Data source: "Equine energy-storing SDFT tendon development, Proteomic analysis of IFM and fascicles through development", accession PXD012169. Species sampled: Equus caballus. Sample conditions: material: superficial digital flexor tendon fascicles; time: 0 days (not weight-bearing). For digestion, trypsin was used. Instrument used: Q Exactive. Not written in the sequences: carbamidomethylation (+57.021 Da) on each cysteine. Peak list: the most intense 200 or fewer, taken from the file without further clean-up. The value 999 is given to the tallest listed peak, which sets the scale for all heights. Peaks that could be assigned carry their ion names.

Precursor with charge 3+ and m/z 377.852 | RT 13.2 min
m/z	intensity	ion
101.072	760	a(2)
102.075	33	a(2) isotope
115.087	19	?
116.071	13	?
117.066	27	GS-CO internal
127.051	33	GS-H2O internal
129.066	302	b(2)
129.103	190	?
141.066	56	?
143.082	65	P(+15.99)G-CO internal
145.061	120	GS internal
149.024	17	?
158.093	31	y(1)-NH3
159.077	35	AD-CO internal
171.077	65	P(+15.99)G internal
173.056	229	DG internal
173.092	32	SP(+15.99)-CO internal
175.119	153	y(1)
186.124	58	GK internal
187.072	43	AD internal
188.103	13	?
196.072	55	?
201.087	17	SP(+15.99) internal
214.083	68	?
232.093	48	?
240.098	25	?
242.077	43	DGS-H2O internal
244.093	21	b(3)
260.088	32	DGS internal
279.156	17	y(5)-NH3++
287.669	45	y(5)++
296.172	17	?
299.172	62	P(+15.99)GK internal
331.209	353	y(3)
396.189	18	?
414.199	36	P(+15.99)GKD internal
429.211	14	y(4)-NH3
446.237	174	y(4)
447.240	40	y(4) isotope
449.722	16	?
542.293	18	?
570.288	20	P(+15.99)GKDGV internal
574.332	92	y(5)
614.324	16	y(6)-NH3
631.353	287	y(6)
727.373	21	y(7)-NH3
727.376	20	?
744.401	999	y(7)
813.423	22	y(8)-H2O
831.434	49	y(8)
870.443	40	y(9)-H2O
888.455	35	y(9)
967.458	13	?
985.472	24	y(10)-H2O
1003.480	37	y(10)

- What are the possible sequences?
  1) GADGSP(+15.99)GKDGVR: 90%

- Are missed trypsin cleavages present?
  1 (after K8).

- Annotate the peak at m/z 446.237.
  m/z 446.237 is y(4): the last 4 residues (DGVR), charge 1+.

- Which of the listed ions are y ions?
  y1, y3, y4, y5, y6, y7, y8, y9 and y10.

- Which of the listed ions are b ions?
  b2 and b3.